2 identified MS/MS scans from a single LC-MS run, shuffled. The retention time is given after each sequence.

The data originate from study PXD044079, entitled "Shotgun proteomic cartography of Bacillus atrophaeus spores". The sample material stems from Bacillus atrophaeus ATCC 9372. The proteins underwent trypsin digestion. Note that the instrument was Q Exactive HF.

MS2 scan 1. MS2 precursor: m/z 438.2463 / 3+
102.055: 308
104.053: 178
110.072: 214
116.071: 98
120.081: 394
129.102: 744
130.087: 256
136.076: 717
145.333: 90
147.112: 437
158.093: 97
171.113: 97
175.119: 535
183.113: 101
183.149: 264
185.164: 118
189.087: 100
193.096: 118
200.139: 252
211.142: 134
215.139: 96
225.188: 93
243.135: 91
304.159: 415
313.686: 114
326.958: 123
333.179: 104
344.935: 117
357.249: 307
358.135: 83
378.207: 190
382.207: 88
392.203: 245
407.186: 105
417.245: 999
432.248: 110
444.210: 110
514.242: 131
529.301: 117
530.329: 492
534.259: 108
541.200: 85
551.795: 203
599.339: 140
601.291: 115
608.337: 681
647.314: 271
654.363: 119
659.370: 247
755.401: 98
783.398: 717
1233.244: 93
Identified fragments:
- 175.119: y1 +R
- 304.159: y2 +E
- 417.245: y3 +I
- 530.329: y4 +I
- 659.370: y5 +E
- 551.795: y9^2+
- 608.337: y10^2+ +L
- 211.142: b2 +PL
- 783.398: b7
- 392.203: b7^2+
- 158.093: y1-NH3
- 183.149: a2
- 755.401: a7
- 215.139: int. EI-CO
- 243.135: int. EI
- 102.055: imm(E)
Candidate: PLREGTEIIER
Estimated confidence: 0.99
tR = 45.0 min

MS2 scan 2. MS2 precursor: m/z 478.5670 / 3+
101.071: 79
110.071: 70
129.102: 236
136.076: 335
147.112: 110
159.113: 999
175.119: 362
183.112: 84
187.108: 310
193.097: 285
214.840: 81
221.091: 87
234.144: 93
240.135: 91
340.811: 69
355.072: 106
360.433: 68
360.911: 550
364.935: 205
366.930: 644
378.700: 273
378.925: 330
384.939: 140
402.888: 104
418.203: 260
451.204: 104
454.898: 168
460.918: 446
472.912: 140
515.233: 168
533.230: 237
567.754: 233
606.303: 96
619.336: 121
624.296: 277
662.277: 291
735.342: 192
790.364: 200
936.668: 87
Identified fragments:
- 175.119: y1 +R
- 418.203: y4 +GAD
- 533.230: y5 +N(deam)
- 662.277: y6 +E
- 790.364: y7 +K
- 567.754: y10^2+ +SEQ
- 624.296: y11^2+ +L
- 187.108: b2 +SV
- 451.204: y8-NH3^2+
- 515.233: y9-H2O^2+
- 159.113: a2
- 101.071: imm(Q)
Candidate: SVLSEQKEN(deam)GADR
Estimated confidence: 0.99
tR = 24.6 min